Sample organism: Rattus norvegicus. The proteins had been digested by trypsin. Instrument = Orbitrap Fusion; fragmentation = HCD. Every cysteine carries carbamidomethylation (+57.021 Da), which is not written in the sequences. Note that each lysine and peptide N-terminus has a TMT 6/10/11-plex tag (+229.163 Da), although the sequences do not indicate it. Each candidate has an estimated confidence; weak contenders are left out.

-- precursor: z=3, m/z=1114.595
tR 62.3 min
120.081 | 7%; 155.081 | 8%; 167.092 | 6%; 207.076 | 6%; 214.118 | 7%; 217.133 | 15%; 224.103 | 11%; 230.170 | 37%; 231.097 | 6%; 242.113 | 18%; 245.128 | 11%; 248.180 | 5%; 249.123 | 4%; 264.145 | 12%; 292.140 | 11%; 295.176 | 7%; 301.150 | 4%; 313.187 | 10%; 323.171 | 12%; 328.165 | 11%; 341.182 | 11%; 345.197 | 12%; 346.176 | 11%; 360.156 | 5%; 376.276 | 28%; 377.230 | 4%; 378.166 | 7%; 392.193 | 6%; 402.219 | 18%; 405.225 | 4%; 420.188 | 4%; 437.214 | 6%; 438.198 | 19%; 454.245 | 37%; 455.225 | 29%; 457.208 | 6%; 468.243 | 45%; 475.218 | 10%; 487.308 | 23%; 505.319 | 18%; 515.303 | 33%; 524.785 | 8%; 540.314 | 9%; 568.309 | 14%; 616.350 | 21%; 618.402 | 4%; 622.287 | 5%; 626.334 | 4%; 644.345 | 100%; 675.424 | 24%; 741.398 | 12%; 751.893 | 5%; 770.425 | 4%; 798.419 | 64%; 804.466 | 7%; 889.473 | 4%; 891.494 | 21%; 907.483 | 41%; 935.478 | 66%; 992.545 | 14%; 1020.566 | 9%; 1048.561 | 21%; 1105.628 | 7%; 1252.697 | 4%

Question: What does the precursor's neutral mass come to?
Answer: 3340.763 Da, where the mass equals 3 times (m/z − 1.00728).

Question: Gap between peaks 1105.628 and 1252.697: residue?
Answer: The observed gap, 147.069, agrees with the residue mass of phenylalanine (F), 147.068.

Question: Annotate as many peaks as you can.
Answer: {"120.08": "imm(F)", "155.08": "int(PG)", "214.12": "int(VN)", "217.13": "int(PF-CO)", "224.10": "int(PGS-H2O)", "230.17": "tag ion", "231.10": "int(TE)", "242.11": "int(PGS)", "245.13": "int(PF)", "249.12": "int(FT)", "292.14": "int(PGH)", "301.15": "int(SVN)", "328.17": "int(PFT-H2O)", "341.18": "int(PGSV)", "345.20": "b1", "346.18": "int(PFT)", "360.16": "int(FTE-H2O)", "376.28": "y1", "378.17": "int(FTE)", "402.22": "b2", "405.23": "int(PGHI)", "455.23": "int(PGSVN)", "468.24": "b7++", "475.22": "int(PFTE)", "487.31": "a3", "505.32": "y2", "515.30": "b3", "524.79": "b8++", "568.31": "int(PGSVNI)", "616.35": "a4", "618.40": "y3", "622.29": "int(PFTEF)", "626.33": "b4-H2O", "644.35": "b4", "675.42": "y4", "741.40": "b5", "751.89": "b13++", "770.43": "a6", "798.42": "b6", "804.47": "y5", "891.49": "y6", "907.48": "a7", "935.48": "b7", "992.55": "y7", "1020.57": "a8", "1048.56": "b8", "1105.63": "y8", "1252.70": "y9"}

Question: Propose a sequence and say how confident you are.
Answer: {"DGIEPGHIPGSVNIPFTEFLTSEGLEK": 0.99}